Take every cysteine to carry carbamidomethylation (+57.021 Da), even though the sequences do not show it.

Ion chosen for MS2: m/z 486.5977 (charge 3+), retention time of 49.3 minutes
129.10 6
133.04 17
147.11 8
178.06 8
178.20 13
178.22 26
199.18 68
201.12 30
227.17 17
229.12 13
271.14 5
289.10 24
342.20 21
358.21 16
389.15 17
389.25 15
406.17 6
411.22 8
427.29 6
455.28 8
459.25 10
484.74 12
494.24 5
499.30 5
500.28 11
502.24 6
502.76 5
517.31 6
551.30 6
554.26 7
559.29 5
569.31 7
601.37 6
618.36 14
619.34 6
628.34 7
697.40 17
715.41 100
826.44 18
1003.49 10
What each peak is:
m/z 147.11: y1+ +K
m/z 389.25: y2+ +K(gg)
m/z 517.31: y3+ +Q
m/z 618.36: y4+ +T
m/z 715.41: y5+ +P
m/z 358.21: y5++
m/z 1003.49: y7+ +CQ
m/z 502.24: y7++
m/z 227.17: b2+ +LI
m/z 342.20: b3+ +D
m/z 455.28: b4+ +L
m/z 129.10: y1-H2O+
m/z 499.30: y3-H2O+
m/z 500.28: y3-NH3+
m/z 697.40: y5-H2O+
m/z 826.44: y6-NH3+
m/z 199.18: a2+
m/z 427.29: a4+
m/z 201.12: int(ID-CO)
m/z 229.12: int(ID)
m/z 289.10: int(CQ)
m/z 389.15: int(DLC)
m/z 569.31: int(PTQK(gg))
m/z 133.04: imm. C(cam)
Putative peptide: LIDLCQPTQK(gg)K - 0.99
Explained intensity: 77%
Backbone bonds with an ion: 8 of 10
Organism: Homo sapiens

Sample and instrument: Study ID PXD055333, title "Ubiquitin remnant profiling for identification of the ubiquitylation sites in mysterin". The sample was obtained from Homo sapiens. The sample: strain: HEK293T; material: cells; extract: K-ε-GG ubiquitin remnant peptide enrichment. Digested with trypsin. Acquisition: HCD on Orbitrap Fusion Lumos.